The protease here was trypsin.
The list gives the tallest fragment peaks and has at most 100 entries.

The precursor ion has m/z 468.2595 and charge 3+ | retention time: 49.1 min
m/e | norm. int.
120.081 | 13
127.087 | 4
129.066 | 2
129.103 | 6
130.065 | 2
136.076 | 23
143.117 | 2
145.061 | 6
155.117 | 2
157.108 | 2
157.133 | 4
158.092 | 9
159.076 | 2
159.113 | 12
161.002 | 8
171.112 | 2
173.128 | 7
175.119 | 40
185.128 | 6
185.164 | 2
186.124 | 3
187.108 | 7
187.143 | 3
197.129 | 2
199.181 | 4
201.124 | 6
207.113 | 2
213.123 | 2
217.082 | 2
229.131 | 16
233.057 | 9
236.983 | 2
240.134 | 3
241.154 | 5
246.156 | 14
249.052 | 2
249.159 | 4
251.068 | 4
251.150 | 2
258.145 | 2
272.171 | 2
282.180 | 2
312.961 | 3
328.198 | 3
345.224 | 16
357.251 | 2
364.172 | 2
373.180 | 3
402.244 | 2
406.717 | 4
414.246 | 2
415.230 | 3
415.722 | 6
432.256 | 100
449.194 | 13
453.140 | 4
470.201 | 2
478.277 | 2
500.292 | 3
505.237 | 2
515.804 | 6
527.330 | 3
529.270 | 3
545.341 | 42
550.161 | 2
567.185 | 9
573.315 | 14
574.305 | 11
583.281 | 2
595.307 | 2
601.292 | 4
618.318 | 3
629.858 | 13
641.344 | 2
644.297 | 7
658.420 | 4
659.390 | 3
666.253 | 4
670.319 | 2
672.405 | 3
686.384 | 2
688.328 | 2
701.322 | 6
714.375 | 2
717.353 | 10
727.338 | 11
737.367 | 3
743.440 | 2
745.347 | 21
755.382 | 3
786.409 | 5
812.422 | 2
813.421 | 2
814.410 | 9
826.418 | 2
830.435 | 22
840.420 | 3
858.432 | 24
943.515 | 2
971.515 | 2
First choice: GSIDRDTLISVAR
Reliability: firm
Not ruled out: n/a
Calculated mass: 1401.7576 Da; Cleavages seen: 11 of 12; Precursor neutral mass: 1401.757 Da; Order not fixed by the main ion series: G1-S2
What each peak is:
- 432.256: y4
- 545.341: y5
- 175.119: y1
- 858.432: b8
- 830.435: a8
- 745.347: b7
- 345.224: y3
- 229.131: y2-NH3
- 573.315: y10++
- 246.156: y2
- 629.858: y11++
- 159.113: int. SV-CO
- 727.338: b7-H2O
- 717.353: a7
- 158.092: y1-NH3
- 187.108: int. SV
- 173.128: int. SI-CO
- 644.297: b6
- 201.124: int. SI
- 145.061: b2
- 515.804: y9++
- 658.420: y6
- 840.420: b8-H2O
- 529.270: b5
- 373.180: b7++
- 527.330: y5-H2O
- 415.230: y4-NH3
- 240.134: b3-H2O
- 328.198: y3-NH3
- 143.117: int. VA-CO
- 258.145: b3
- 943.515: a9
- 971.515: b9
- 171.112: int. VA
- 364.172: b7-H2O++
- 414.246: y4-H2O
- 217.082: int. DT
- 157.108: y1-H2O